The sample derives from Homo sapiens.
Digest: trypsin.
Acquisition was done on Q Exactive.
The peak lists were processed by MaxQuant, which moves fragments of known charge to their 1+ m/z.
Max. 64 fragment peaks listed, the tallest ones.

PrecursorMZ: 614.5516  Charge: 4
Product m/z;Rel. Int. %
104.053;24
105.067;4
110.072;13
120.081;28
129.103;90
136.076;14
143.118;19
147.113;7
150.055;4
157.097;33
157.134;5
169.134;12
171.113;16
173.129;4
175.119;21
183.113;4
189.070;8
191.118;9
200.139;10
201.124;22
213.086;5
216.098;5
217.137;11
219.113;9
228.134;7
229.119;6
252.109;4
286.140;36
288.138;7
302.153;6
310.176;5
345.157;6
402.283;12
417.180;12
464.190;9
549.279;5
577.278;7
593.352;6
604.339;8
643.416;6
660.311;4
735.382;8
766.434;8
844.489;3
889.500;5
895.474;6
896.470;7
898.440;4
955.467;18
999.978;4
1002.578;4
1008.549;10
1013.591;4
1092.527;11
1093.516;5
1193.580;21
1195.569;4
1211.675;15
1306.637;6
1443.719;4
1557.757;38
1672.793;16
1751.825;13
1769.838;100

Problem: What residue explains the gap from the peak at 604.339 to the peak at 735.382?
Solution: Observed difference: 131.043. Matching residue: methionine (M). Residue mass: 131.040.

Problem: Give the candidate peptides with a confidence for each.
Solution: [Carbamyl]-IMGLDLPDGGHLTHGYMSDVKR
Confidence in the match: 0.90

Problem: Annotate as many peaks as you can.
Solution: y1 +R 175.119; y3 +VK 402.283; y5 +SD 604.339; y6 +M 735.382; y9 +HGY 1092.527; y10 +T 1193.580; y12 +HL 1443.719; y15 +DGG 1672.793; y16 +P 1769.838; b1 +[Carbamyl]-I 157.097; b2 +M 288.138; b3 +G 345.157; b8 898.440; b9 +G 955.467; b15 1557.757; y16-H2O 1751.825; a1 129.103; internal GL-CO 143.118; internal GL 171.113; internal MG 189.070; internal LD-CO 201.124; internal PD 213.086; internal LD 229.119; internal GGH 252.109; internal GLD 286.140; internal MGL 302.153; internal MGLD 417.180; internal PDGGH 464.190; internal PDGGHL 577.278; immonium M 104.053; immonium H 110.072; immonium Y 136.076

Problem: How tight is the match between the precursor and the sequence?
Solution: The deviation from the calculated m/z of 614.5519 is -0.4 ppm.

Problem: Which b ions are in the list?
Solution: b1, b2, b3, b8, b9 and b15.

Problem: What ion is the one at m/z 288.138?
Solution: The signal at m/z 288.138 is annotated b2: the first 2 residues (IM), charge 1+.

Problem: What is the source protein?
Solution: Serine hydroxymethyltransferase, mitochondrial (SHMT2, P34897), residues 161 to 182.